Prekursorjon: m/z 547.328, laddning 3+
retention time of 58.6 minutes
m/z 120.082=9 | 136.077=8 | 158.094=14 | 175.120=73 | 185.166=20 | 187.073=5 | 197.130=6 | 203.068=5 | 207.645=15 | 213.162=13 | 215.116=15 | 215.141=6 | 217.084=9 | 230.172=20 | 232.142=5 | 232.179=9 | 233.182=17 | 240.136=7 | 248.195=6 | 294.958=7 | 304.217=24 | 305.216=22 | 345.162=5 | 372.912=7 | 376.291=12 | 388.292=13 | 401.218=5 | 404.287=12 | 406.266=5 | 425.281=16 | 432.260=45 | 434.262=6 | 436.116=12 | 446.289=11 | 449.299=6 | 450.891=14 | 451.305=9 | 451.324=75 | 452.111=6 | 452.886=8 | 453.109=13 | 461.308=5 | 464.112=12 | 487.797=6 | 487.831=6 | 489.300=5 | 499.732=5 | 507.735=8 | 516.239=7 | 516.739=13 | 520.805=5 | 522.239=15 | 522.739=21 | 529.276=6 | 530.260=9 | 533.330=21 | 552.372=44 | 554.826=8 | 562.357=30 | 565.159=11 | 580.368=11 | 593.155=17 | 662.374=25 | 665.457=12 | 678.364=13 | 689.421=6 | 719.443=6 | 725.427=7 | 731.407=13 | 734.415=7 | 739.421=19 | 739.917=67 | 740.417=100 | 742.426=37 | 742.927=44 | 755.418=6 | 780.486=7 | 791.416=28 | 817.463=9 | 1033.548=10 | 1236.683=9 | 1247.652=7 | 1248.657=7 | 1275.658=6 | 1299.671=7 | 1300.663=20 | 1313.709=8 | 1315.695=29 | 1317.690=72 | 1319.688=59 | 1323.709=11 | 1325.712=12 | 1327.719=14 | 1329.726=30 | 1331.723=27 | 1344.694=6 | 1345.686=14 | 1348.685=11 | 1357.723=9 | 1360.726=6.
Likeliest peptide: (tmtpro)-VEEELEK(tmtpro)R
Posterior probability: 98%
Mods: a TMTpro tag on the N-terminus and a TMTpro tag on K7
Intensity explained: 17%
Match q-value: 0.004
From protein: Arginine and glutamate-rich protein 1 (Arglu1, Q3UL36)
Protein's organism: Mus musculus
Measured neutral mass: 1638.962 Da
Annotated peaks:
- y1, 175.120
- b4, 791.416
- b3, 662.374
- y2++, 304.217
- intact tag, 305.216
- b2, 533.330
- y4++, 425.281
- y1-NH3, 158.094
- b1, 404.287
- a1, 376.291
- b6, 1033.548
- y7, 1236.683
- y3-NH3, 719.443

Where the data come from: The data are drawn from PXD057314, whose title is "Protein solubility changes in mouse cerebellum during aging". Taxonomy: Mus musculus. The sample: run type: fraction series; material: cerebellum; fraction: 42. Cleavage enzyme: trypsin. Fragmentation was carried out by HCD, with Orbitrap Exploris 480 as the instrument.